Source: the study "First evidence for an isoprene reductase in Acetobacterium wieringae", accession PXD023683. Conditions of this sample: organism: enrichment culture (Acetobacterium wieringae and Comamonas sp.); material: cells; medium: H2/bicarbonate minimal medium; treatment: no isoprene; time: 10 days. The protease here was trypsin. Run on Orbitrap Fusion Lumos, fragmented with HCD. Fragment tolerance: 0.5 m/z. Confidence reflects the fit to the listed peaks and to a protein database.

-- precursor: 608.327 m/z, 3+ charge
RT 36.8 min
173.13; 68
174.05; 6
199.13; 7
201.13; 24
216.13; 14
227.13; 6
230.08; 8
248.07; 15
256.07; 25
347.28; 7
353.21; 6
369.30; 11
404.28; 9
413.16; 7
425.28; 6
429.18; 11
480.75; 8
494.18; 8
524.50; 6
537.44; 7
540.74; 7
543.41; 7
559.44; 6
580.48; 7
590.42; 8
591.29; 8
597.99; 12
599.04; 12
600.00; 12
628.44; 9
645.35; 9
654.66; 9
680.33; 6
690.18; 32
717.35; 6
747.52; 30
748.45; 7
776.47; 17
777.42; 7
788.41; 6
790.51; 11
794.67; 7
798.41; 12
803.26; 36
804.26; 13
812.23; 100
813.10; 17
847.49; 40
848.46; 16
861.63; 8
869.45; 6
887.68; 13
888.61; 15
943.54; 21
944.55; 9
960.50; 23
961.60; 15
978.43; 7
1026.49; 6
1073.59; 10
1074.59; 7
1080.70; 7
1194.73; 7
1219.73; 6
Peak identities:
248.07	y2
347.28	y3
404.28	y4
645.35	y6
943.54	y9
1080.70	y10
540.74	y10 2+
1194.73	y11
597.99	y11 2+
654.66	y12 2+
690.18	y13 2+
747.52	y14 2+
812.23	y15 2+
861.63	y16 2+
201.13	b2
788.41	b15 2+
230.08	y2-H2O
628.44	y6-NH3
869.45	y8-NH3
173.13	a2
803.26	y15-H2O 2+ or y15-NH3 2+
944.55	y9 isotope
Proposed peptide: TVEDAINHGLQQLGVTK
Assignment confidence: 0.99
Intensity explained: 50% | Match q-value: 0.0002 | Observed mass: 1821.959 Da